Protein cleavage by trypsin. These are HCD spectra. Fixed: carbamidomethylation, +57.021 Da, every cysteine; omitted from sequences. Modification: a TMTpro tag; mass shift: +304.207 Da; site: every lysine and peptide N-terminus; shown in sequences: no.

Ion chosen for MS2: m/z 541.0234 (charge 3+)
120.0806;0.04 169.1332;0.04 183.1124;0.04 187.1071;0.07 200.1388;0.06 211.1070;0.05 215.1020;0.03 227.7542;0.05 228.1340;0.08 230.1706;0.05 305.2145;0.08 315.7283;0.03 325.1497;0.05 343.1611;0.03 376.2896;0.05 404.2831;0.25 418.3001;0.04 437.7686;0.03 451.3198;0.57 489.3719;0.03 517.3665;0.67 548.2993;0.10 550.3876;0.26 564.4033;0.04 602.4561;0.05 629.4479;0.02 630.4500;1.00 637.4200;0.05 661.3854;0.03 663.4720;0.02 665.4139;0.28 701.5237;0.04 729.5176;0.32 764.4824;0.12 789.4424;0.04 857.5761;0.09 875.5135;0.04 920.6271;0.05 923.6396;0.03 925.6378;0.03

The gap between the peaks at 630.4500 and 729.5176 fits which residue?
Gap 99.0676: valine (V), residue mass 99.0684.

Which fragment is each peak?
y1 at 451.3198 | y2 at 550.3876 | y3 at 665.4139 | y4 at 764.4824 | b1 at 404.2831 | b2 at 517.3665 | b3 at 630.4500 | b4 at 729.5176 | b5 at 857.5761 | y5-NH3 at 875.5135 | y5-H2O^2+ at 437.7686 | a1 at 376.2896 | a2 at 489.3719 | a3 at 602.4561 | a4 at 701.5237 | internal VD-CO at 187.1071 | internal VQ-CO at 200.1388 | internal VD at 215.1020 | internal VQ at 228.1340 | internal QVD at 343.1611 | cleaved tag at 305.2145

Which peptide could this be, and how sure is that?
VLLVQVDVK
P(correct): 0.99

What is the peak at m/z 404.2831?
The peak at m/z 404.2831 is assigned to b1, which represents the first residue (V), charge 1+.

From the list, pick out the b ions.
b1, b2, b3, b4 and b5.